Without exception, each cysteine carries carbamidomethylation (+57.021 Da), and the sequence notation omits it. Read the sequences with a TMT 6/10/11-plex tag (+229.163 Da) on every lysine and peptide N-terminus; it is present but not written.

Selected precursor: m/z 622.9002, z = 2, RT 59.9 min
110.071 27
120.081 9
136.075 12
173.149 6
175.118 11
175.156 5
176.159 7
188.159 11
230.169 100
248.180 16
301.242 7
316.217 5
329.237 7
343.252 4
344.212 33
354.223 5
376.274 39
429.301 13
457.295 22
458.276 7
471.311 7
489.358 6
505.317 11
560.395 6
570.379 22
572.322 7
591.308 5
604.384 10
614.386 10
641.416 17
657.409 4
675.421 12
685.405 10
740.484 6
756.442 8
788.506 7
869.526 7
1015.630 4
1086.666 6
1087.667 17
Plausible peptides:
* NILAVEK	very high, 99%
Molecular formula: C51[13C]8H103N11[15N]2O15; Mass error: -3.8 ppm; Matched intensity: 60%; Backbone bonds with an ion: 6 of 6; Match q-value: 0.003; Organism: Mus musculus; Order taken from the database: none
Fragment ions: 376.274 (y1) | 505.317 (y2) | 604.384 (y3) | 675.421 (y4) | 788.506 (y5) | 344.212 (b1) | 457.295 (b2) | 570.379 (b3) | 641.416 (b4) | 740.484 (b5) | 869.526 (b6) | 657.409 (y4-H2O) | 316.217 (a1) | 429.301 (a2) | 614.386 (prec-NH3²⁺) | 230.169 (cleaved tag)

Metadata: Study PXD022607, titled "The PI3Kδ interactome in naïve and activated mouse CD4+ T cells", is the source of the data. Species of origin: Mus musculus. The sample: material: CD4+ T cell blasts; extract: streptavidin affinity purification; mixed: p110δ-AviTag vs control pull-down, unstimulated vs TCR-stimulated. Enzyme used for proteolysis: trypsin. Mass spectrometer Q Exactive Plus, fragmentation HCD.